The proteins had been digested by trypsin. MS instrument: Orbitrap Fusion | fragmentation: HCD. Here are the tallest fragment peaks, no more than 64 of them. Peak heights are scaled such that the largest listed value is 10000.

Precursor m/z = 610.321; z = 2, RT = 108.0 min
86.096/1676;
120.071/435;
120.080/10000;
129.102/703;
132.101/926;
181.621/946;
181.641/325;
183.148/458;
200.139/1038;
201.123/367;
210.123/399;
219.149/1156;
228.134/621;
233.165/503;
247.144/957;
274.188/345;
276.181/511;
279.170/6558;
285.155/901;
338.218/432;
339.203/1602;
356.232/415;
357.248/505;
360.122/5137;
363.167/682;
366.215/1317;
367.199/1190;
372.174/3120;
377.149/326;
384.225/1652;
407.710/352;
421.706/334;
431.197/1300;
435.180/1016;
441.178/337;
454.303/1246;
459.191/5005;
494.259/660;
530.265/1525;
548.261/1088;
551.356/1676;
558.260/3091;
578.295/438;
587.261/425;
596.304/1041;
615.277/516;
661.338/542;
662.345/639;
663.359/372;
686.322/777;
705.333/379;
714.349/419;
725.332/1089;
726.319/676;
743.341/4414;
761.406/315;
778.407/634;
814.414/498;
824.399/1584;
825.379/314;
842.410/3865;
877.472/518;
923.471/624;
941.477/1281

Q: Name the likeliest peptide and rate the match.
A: QVGVPDM(+15.99)VVFL (prob. 0.99)

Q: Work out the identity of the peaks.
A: L/I immonium (86.096); F immonium (120.080); y1 (132.101); a2 (200.139); b2-H2O (210.123); internal-VF-CO (219.149); b2 (228.134); internal-VF (247.144); y2 (279.170); b3 (285.155); a4 (356.232); internal-PDM(+15.99) (360.122); b4-H2O (366.215); b4-NH3 (367.199); b4 (384.225); internal-VPDM(+15.99) (459.191); internal-PDM(+15.99)VV (558.260); b6-H2O (578.295); b6 (596.304); internal-PDM(+15.99)VVF (705.333); b7-H2O (725.332); b7-NH3 (726.319); b7 (743.341); b8-CH4SO (778.407); a8 (814.414); b8-H2O (824.399); b8-NH3 (825.379); b8 (842.410); b9-CH4SO (877.472); b9-H2O (923.471); b9 (941.477)

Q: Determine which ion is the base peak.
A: For m/z 120.080, the assignment is F immonium: the immonium ion of phenylalanine.

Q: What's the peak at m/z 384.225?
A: The annotation at m/z 384.225 is b4, which stands for the first 4 residues (QVGV), charge 1+.